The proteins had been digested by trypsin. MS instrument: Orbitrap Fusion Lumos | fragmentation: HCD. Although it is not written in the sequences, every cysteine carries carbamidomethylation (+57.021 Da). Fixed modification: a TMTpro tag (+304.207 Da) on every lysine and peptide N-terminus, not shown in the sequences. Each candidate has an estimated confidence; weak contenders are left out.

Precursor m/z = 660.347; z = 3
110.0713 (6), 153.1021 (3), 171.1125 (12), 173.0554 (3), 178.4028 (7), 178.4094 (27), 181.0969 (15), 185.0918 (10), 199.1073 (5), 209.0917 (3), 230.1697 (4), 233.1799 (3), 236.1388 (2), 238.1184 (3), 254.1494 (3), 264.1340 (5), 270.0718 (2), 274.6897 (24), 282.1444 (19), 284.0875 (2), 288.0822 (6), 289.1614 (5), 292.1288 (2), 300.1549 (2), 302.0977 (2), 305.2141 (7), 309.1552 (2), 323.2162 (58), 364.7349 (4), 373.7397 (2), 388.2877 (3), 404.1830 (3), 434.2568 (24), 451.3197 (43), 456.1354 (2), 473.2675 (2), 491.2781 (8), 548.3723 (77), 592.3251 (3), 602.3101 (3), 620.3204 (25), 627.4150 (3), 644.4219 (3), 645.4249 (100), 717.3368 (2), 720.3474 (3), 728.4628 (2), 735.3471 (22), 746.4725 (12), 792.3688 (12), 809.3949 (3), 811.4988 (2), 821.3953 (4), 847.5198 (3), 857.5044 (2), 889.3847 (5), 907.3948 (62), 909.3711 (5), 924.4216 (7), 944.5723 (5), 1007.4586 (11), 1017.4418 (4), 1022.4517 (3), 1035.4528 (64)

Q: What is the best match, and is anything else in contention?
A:
1) EGEDGDQPTTPPK (0.99)

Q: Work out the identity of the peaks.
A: 171.11 PT-CO internal, 173.06 DG internal, 181.10 PT-H2O internal, 199.11 PT internal, 274.69 y2++, 282.14 PTT-H2O internal, 284.09 GED-H2O internal, 288.08 DGD internal, 300.15 PTT internal, 302.10 GED internal, 305.21 intact tag, 323.22 y3++, 364.73 y4-H2O++, 373.74 y4++, 434.26 b1, 451.32 y1, 473.27 b2-H2O, 491.28 b2, 548.37 y2, 592.33 a3, 602.31 b3-H2O, 620.32 b3, 627.42 y3-H2O, 645.42 y3, 717.34 b4-H2O, 728.46 y4-H2O, 735.35 b4, 746.47 y4, 792.37 b5, 847.52 y5, 889.38 b6-H2O, 907.39 b6, 944.57 y6, 1007.46 a7, 1017.44 b7-H2O, 1035.45 b7

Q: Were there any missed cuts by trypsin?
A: No missed sites.

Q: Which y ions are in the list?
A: y1, y2, y3, y4, y5 and y6.

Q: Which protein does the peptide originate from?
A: DNA ligase 1 (LIG1, P18858), residues 174 to 186.